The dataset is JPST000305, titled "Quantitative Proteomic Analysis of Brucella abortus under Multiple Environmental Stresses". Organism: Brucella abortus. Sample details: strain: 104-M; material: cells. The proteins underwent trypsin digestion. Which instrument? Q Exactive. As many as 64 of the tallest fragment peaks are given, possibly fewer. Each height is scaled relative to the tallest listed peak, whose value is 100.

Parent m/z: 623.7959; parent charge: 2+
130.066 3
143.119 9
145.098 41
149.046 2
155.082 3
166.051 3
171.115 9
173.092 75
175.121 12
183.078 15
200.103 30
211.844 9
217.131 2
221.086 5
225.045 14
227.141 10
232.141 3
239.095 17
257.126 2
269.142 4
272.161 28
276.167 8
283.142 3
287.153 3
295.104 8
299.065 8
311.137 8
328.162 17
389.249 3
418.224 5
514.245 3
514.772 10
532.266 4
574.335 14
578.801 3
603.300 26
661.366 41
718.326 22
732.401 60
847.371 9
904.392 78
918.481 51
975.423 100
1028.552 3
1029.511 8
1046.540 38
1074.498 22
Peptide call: TAVAGEDANWGR
P(correct): 0.99
Precursor mass error: +2.8 ppm; Intensity explained: 52%; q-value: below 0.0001; Protein: Arginine biosynthesis bifunctional protein ArgJ (argJ, Q57AV8); Protein positions: 319-330
Interpreted peaks:
m/z 143.119: int AV-CO
m/z 145.098: a2
m/z 155.082: b2-H2O
m/z 171.115: int AV
m/z 173.092: b2
m/z 175.121: y1
m/z 232.141: y2
m/z 272.161: b3
m/z 418.224: y3
m/z 532.266: y4
m/z 603.300: y5
m/z 718.326: y6
m/z 847.371: y7
m/z 904.392: y8
m/z 975.423: y9
m/z 1074.498: y10
Probably mixed in: AQQWASGQITR (2+), giving b2 200.103, y2 276.167, b3 328.162, y3 389.249, b4 514.245, y5 574.335, y6 661.366, y7 732.401, y8 918.481, y9 1046.540